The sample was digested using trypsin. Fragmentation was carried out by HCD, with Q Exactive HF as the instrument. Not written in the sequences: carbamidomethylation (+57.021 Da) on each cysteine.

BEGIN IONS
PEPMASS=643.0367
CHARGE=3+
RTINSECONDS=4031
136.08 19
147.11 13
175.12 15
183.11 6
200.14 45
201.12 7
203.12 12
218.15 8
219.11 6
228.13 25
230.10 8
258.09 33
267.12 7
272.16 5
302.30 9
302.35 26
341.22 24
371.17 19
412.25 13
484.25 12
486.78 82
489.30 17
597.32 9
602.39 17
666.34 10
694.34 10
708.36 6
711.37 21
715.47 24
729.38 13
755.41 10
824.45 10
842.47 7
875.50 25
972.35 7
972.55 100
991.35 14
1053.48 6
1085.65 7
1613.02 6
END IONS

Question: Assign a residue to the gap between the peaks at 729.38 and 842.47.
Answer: Delta = 113.09; match: leucine or isoleucine (L/I) (residue mass 113.08).

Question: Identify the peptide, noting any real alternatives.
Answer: NLLASETLLPCIISALAK
Confidence: confident, 99%

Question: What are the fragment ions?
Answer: y1 at 147.11, a2 at 200.14, y2-NH3 at 201.12, y2 at 218.15, b2 at 228.13, internal PC-CO at 230.10, internal PC at 258.09, internal LAS at 272.16, b3 at 341.22, internal LPC at 371.17, b4 at 412.25, y9++ at 486.78, y5 at 489.30, y6 at 602.39, b7-H2O at 711.37, y7 at 715.47, b7 at 729.38, b8-H2O at 824.45, b8 at 842.47, y8 at 875.50, y9 at 972.55, y10 at 1085.65

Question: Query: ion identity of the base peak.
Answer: Assignment for m/z 972.55: y9, i.e. the last 9 residues (PCIISALAK), charge 1+.

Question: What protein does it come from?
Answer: tyrosine--tRNA ligase (QR46_2982, A0A132NSL1), residues 128 to 145.

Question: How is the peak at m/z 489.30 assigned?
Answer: m/z 489.30 is due to y5, that is, the last 5 residues (SALAK), charge 1+.

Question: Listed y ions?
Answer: y1, y2, y5, y6, y7, y8, y9 and y10.